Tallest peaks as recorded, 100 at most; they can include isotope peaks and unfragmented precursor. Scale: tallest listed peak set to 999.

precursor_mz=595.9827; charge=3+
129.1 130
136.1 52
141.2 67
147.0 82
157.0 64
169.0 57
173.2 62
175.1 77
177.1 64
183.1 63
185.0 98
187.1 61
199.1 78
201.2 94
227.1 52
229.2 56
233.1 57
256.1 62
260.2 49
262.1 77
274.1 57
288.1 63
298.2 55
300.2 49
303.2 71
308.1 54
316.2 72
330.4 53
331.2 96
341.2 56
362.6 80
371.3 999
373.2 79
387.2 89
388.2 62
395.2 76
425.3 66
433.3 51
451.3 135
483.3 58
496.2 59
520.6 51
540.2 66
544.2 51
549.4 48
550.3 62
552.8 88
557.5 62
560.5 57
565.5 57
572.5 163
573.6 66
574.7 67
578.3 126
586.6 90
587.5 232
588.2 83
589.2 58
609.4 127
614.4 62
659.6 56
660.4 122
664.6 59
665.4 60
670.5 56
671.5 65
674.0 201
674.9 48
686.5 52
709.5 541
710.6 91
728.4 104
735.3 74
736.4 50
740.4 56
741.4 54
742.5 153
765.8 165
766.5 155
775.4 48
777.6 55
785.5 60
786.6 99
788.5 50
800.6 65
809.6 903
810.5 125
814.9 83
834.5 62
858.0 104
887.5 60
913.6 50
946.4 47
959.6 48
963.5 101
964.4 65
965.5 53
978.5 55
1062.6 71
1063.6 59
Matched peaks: [(169.0, "b2"), (175.1, "y1"), (256.1, "b3"), (331.2, "y2"), (552.8, "y9 2+"), (572.5, "y15 3+"), (609.4, "y10 2+"), (660.4, "y5"), (674.0, "y11 2+"), (709.5, "y12 2+"), (728.4, "b14 2+"), (765.8, "y13 2+"), (775.4, "y6"), (809.6, "y14 2+"), (858.0, "y15 2+")]
Best candidate: APSLAELTVEDSELRR (confidence 99%)
PTMs: none
Explained intensity: 29%
Measured neutral mass: 1784.926 Da
Stretches of unproven order: T8-E10, S12-L14

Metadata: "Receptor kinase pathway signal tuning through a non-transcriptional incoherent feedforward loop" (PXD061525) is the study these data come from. The sample was sourced from Arabidopsis thaliana. Conditions of this sample: treatment: CLE45 peptide; material: roots; dose: 20 nM; time: 3 h treatment; extract: anti-GFP immunoprecipitate, gel lane 15-250 kDa. The protein sample was treated with trypsin for digestion. Acquisition instrument: Orbitrap Fusion. Fragment m/z values are accurate only to about 0.5.